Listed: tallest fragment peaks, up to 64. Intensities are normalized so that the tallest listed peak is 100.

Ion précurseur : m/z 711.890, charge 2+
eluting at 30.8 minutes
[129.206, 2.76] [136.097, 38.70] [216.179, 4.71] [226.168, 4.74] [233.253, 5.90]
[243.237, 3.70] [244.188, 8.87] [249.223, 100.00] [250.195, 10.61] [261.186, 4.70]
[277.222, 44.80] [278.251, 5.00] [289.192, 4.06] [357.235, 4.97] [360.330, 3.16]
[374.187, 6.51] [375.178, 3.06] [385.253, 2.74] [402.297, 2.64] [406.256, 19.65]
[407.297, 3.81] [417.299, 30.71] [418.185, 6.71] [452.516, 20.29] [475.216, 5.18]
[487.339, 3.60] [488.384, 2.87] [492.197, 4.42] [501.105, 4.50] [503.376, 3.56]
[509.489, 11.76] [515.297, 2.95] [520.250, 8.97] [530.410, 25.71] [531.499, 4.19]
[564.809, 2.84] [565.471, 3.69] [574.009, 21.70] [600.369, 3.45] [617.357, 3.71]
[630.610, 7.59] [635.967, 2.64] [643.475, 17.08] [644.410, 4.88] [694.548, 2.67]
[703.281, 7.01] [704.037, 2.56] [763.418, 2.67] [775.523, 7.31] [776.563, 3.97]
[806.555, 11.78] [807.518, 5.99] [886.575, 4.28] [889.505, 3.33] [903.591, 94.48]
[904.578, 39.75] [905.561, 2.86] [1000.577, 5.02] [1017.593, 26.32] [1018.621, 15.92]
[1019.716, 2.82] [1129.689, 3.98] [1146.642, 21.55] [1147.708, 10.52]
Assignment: YIENPYLIGGRK (confidence 90%)
Mods: none | Formula: C66H103N17O18 | Calculated monoisotopic mass: 1421.7667 Da | Matched intensity: 8% | Cleavages seen: 3 of 11 | Stretches of unproven order: Y1-I2, P5-K12
Fragment annotation: 1017.593: y9, 1146.642: y10, 520.250: b4, 1000.577: y9-NH3, 564.809: y10-H2O^2

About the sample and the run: MS2 fragmentation method: HCD. Material: synthetic peptides.